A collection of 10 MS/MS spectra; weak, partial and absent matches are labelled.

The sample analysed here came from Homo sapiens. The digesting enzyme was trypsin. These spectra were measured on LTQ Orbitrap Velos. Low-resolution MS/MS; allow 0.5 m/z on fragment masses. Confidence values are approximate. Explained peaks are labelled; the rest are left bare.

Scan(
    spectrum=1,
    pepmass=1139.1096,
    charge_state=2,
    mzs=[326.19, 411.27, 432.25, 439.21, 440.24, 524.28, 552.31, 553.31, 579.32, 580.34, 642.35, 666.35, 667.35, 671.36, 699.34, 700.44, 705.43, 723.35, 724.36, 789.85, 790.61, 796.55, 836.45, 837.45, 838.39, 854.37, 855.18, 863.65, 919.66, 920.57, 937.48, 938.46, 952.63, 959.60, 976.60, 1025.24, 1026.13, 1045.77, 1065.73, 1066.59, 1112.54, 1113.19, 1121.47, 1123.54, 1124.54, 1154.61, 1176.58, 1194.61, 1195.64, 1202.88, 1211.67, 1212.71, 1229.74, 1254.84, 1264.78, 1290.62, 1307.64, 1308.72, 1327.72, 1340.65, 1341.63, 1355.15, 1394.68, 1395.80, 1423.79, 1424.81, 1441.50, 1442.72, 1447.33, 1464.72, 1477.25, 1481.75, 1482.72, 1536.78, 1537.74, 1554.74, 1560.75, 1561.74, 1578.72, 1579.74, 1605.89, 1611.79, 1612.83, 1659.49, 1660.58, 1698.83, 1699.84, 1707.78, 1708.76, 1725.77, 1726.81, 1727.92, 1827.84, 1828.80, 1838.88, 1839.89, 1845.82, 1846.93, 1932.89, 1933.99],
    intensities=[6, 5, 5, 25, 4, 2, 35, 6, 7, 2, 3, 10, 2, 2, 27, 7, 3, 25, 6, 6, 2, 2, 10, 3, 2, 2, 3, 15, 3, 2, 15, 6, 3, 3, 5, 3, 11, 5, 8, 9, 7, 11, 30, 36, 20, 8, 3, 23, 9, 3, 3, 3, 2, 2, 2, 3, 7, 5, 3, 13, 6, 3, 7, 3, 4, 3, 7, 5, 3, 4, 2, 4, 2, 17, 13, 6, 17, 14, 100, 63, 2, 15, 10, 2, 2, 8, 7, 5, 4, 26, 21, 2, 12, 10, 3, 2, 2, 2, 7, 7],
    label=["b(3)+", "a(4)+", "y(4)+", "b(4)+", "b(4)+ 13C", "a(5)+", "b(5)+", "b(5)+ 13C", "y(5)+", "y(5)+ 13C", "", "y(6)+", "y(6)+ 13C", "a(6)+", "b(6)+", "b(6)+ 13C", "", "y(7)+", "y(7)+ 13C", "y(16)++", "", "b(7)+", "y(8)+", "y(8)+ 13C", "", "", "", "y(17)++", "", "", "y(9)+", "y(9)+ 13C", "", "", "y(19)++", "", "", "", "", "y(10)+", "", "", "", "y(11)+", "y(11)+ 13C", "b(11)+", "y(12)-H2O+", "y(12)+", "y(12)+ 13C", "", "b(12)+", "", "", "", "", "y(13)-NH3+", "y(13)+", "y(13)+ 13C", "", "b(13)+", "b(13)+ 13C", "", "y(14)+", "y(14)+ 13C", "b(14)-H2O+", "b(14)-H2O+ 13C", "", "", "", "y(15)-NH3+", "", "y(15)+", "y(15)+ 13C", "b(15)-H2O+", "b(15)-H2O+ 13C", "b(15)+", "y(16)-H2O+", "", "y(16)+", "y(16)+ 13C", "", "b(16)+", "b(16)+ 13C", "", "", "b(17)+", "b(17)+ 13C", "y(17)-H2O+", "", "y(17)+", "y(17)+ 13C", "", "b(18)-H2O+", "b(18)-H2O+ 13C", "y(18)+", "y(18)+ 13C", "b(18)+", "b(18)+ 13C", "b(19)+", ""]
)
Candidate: [Delta:H(2)C(2)]-LGELLFPSSLAGETLGSFSGLR
Assignment confidence: 0.90

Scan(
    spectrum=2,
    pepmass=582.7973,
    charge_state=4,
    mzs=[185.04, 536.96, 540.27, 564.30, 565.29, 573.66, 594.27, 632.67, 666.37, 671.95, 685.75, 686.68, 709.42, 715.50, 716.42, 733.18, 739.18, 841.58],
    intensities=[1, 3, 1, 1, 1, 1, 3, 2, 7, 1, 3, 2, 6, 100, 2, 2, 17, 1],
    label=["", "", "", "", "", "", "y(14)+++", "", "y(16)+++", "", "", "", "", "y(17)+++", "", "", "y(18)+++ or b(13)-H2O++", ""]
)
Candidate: LAFTDVSIKNFEEFFN[Deamidated]LHR
Assignment confidence: 0.60
Also possible: LAFTDVSIKN[Deamidated]FEEFFNLHR - 0.20
The fragments leave the site open.

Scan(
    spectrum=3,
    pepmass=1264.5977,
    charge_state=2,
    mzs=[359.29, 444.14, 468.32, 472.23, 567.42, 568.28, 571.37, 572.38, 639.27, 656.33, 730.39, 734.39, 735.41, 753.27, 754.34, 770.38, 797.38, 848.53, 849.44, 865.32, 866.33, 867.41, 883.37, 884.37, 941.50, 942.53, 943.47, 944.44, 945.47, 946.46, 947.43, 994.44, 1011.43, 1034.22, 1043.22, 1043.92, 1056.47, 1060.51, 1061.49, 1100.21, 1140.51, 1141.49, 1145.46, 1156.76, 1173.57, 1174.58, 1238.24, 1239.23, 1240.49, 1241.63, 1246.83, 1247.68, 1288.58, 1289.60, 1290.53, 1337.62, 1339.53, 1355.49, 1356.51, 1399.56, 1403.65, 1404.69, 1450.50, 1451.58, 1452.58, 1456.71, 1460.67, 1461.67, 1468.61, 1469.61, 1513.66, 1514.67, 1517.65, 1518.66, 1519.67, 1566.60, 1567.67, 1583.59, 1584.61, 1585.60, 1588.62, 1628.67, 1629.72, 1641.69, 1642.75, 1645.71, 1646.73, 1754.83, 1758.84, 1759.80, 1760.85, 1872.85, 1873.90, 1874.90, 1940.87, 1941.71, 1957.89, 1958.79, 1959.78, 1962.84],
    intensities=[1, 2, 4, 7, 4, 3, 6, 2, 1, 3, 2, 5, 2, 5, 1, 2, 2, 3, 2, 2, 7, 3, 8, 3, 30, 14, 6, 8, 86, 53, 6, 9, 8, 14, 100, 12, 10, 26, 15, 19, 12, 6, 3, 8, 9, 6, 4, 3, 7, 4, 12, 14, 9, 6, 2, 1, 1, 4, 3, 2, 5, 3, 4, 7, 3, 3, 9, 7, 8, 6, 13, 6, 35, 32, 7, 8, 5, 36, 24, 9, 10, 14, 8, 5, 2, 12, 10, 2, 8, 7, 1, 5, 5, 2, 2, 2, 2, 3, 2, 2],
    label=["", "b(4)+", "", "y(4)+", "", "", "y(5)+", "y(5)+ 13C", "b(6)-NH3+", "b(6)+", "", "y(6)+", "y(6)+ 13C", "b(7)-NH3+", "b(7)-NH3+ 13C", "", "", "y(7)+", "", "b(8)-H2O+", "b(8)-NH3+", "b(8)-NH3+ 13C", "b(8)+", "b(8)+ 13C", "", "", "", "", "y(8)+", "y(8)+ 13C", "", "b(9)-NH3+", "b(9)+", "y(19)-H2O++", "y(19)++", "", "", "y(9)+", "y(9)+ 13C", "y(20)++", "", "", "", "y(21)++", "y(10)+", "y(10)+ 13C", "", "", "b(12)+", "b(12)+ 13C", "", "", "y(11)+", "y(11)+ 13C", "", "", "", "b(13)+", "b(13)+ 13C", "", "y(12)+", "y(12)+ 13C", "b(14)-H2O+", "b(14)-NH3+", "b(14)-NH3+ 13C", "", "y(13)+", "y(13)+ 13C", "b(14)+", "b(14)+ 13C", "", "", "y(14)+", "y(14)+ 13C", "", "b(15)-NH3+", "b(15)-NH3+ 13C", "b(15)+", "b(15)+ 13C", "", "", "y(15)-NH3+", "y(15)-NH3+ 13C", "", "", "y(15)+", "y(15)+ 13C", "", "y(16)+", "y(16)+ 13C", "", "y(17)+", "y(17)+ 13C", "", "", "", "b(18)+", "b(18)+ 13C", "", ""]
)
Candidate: TDLNPDNLQGGDDLDPNYVLSSR[Label:13C(6)15N(4)]
Assignment confidence: 0.99

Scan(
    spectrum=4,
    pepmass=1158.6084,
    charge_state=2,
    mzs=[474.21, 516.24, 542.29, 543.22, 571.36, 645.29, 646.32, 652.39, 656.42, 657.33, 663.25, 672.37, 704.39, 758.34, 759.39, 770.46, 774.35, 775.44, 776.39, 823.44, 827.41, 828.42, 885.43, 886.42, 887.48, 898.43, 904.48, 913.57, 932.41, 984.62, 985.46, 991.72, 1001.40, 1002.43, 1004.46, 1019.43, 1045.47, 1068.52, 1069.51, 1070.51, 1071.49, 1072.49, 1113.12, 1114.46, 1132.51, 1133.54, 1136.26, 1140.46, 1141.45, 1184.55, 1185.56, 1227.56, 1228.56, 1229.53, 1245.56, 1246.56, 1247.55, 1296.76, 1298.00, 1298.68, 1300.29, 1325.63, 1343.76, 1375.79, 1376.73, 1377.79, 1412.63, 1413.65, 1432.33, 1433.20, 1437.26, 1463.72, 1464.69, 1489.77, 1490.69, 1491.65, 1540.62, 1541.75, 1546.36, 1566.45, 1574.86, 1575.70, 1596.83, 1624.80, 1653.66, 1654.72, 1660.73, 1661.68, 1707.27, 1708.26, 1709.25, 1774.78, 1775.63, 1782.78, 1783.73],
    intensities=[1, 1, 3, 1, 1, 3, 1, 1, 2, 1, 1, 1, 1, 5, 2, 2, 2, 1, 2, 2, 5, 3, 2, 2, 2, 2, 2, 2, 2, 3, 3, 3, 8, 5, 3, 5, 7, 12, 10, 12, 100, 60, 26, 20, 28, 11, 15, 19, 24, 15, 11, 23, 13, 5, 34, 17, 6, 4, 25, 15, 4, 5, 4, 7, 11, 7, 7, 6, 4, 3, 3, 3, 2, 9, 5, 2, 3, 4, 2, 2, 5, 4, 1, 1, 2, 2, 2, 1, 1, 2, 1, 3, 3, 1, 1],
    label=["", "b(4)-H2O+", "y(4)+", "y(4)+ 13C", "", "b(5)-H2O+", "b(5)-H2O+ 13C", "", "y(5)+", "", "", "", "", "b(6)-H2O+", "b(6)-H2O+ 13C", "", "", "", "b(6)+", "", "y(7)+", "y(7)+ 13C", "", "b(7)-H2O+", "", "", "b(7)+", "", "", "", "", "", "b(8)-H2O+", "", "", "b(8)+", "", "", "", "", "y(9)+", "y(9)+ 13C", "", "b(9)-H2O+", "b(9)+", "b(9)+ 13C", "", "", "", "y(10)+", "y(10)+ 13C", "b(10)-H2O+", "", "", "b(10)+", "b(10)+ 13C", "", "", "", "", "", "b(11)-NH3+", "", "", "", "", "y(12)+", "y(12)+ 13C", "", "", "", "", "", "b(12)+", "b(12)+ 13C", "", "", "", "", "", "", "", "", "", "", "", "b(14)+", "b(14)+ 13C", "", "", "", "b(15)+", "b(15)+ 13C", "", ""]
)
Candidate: SIFWELQDIIPFGNNPIFR[Label:13C(6)15N(4)]
Assignment confidence: 0.99

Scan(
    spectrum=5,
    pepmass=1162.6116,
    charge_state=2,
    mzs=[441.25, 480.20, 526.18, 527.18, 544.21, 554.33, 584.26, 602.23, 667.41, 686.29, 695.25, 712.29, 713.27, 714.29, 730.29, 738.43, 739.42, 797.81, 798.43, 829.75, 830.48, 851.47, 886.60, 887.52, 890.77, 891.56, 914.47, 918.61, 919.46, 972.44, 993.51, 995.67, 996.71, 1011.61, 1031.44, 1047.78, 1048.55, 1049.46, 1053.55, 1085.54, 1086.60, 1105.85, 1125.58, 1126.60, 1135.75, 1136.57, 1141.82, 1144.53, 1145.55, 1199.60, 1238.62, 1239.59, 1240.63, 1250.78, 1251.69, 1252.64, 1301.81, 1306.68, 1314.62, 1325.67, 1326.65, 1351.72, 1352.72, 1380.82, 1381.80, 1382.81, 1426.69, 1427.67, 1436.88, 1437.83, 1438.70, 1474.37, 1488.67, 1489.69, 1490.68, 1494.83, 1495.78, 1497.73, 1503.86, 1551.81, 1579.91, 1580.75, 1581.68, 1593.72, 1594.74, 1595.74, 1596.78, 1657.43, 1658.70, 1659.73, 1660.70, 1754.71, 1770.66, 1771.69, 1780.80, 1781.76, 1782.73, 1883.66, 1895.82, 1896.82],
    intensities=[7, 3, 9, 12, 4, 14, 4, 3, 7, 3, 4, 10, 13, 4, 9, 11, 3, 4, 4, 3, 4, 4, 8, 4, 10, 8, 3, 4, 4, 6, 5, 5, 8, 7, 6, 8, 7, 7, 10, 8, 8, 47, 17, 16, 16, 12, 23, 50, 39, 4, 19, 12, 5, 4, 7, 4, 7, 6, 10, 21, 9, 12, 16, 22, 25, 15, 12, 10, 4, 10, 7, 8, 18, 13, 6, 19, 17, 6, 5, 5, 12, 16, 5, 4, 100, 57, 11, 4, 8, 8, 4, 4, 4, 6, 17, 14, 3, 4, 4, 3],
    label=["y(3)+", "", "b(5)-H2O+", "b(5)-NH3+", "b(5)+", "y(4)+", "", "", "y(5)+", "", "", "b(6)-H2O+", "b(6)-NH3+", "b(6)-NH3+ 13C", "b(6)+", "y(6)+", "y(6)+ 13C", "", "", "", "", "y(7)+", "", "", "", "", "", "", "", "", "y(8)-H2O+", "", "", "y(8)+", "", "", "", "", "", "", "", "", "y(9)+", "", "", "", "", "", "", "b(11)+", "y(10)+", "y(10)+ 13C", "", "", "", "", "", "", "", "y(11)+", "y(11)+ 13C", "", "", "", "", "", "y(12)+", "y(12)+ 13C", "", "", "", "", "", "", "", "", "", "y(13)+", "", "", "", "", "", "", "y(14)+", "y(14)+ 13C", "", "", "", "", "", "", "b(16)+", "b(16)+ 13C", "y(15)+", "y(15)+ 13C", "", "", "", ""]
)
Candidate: QTAQDWPATSLNC[Carbamidomethyl]IAILFLR[Label:13C(6)]
Assignment confidence: 0.99

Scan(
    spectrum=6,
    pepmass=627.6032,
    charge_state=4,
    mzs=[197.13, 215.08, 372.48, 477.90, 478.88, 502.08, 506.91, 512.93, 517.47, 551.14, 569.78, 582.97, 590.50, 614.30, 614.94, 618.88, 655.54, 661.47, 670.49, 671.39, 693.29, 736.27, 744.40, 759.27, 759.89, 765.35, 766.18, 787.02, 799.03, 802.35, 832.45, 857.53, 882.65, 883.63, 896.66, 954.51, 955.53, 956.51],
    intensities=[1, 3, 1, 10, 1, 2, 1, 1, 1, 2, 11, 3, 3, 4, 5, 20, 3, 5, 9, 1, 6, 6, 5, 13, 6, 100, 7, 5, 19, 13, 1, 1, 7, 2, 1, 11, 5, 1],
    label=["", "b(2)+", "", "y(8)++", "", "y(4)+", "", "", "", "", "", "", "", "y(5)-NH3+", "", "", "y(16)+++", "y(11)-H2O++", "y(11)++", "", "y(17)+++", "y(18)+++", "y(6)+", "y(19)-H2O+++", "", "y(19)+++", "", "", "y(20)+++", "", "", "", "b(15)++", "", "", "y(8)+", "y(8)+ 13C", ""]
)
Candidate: LTSELITHIC[Carbamidomethyl]K[Carbamidomethyl]SLPLLENQIK
Assignment confidence: 0.35
Also possible: LTSELITH[Carbamidomethyl]IC[Carbamidomethyl]KSLPLLENQIK - 0.20; LTSE[Carbamidomethyl]LITHIC[Carbamidomethyl]KSLPLLENQIK - 0.10
The fragments leave the site open.

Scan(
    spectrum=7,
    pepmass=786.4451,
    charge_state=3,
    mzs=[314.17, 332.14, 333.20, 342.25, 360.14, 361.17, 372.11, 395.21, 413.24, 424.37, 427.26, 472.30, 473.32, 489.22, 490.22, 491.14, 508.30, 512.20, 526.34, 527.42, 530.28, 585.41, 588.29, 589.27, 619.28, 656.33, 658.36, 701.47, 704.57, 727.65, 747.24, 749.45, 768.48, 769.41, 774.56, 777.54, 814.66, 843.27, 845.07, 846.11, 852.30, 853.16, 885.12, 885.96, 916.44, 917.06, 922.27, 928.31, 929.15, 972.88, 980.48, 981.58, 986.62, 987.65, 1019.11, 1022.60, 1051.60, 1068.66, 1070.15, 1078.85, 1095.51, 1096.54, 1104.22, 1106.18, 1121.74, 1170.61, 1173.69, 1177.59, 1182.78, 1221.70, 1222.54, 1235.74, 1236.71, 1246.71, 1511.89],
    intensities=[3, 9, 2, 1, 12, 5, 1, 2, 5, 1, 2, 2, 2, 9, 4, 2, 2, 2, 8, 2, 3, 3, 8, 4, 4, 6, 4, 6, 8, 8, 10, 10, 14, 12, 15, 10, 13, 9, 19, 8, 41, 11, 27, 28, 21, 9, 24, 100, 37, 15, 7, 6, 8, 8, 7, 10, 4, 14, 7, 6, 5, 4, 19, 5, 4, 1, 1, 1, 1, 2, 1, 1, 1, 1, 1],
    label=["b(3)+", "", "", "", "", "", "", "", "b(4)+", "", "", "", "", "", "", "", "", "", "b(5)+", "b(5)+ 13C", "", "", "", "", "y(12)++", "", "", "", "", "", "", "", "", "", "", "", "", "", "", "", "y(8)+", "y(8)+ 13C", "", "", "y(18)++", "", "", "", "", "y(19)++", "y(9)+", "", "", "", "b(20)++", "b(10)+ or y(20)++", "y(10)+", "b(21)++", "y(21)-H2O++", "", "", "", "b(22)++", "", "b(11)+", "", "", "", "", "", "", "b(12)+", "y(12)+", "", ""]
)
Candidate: SLLVIPNTLAVNAAQDSTDLVAK[Label:2H(4)]
Assignment confidence: 0.90

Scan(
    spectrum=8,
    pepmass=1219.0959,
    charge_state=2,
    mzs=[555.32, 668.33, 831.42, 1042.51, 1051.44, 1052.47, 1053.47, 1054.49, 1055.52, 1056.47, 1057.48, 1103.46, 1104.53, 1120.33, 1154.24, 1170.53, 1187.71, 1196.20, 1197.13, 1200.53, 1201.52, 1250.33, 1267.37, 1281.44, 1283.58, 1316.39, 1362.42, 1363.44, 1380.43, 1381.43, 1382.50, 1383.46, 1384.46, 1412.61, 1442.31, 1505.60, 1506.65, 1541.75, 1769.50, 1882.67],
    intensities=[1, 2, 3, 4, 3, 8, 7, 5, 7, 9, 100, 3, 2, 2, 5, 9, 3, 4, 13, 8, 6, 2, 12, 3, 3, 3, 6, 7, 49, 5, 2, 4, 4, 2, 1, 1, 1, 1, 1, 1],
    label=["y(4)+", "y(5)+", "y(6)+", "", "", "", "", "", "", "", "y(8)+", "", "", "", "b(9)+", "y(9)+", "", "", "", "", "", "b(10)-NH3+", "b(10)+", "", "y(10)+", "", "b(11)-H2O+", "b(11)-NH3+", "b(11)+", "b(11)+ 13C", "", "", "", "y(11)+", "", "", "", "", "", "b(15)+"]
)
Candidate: VFIM[Oxidation]DNC[Carbamidomethyl]EELIPEYLNFIR[Label:13C(6)]
Assignment confidence: 0.90

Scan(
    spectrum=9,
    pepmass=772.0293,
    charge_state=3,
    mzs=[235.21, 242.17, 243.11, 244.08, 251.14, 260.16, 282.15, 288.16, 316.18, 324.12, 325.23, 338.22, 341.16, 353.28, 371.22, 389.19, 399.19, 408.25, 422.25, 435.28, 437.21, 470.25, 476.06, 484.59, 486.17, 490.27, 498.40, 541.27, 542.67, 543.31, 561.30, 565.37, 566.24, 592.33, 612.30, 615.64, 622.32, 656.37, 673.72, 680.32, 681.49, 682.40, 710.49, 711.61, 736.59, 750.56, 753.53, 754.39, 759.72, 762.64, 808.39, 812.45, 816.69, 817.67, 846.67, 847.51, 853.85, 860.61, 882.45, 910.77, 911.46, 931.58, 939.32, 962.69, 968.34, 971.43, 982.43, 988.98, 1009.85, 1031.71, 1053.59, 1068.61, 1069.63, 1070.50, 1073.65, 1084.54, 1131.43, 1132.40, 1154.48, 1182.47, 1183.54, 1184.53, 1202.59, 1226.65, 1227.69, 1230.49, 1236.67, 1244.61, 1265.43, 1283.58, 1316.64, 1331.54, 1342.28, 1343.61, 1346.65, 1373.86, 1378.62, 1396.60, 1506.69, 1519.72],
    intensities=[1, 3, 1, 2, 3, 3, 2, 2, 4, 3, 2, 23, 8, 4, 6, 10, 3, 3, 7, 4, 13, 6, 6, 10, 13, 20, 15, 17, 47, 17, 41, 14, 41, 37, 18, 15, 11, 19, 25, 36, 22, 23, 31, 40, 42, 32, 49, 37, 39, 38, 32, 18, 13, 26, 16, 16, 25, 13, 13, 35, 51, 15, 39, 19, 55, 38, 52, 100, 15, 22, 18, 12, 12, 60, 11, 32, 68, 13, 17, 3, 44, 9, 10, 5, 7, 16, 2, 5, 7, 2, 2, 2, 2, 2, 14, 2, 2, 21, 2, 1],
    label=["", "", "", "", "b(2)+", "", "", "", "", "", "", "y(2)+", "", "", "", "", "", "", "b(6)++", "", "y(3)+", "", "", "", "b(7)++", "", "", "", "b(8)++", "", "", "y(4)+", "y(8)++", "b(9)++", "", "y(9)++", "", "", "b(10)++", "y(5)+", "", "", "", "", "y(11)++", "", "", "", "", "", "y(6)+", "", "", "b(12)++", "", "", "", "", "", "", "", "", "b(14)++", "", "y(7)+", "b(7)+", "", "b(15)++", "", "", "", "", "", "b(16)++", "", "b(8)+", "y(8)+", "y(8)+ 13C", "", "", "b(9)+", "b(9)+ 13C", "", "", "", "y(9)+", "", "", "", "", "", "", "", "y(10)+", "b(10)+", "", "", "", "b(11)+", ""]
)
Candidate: LHFQM[Carbamidomethyl]EQIVYC[Carbamidomethyl]QDQVYR
Assignment confidence: 0.40
Also possible: LHFQME[Carbamidomethyl]QIVYC[Carbamidomethyl]QDQVYR - 0.20; LH[Carbamidomethyl]FQMEQIVYC[Carbamidomethyl]QDQVYR - 0.15
The fragments leave the site open.

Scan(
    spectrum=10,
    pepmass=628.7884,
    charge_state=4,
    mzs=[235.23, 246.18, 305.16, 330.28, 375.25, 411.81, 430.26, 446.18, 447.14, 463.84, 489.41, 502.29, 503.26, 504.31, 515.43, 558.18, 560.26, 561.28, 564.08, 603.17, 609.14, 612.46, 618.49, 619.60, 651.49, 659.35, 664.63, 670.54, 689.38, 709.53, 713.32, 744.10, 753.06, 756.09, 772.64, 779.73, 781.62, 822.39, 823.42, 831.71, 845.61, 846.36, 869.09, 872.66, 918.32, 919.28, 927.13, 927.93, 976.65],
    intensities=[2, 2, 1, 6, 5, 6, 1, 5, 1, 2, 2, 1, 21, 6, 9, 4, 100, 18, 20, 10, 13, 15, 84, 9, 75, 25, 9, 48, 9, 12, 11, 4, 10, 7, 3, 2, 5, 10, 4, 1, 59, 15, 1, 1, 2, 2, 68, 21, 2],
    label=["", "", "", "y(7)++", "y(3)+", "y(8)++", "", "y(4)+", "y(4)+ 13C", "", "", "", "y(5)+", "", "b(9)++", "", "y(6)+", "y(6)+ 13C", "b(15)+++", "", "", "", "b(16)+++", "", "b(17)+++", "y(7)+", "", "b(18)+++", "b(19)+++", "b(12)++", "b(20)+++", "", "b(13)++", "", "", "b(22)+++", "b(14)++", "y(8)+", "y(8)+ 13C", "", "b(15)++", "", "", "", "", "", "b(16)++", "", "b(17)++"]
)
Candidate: N[Deamidated]NYRNAHSATTWSGQYVGGAEAR with an M+1 precursor
Assignment confidence: 0.55
Also possible: N[Deamidated]NYRN[Deamidated]AHSATTWSGQYVGGAEAR - 0.10; N[Deamidated]N[Deamidated]YRNAHSATTWSGQYVGGAEAR - 0.10; NN[Deamidated]YRN[Deamidated]AHSATTWSGQYVGGAEAR - 0.05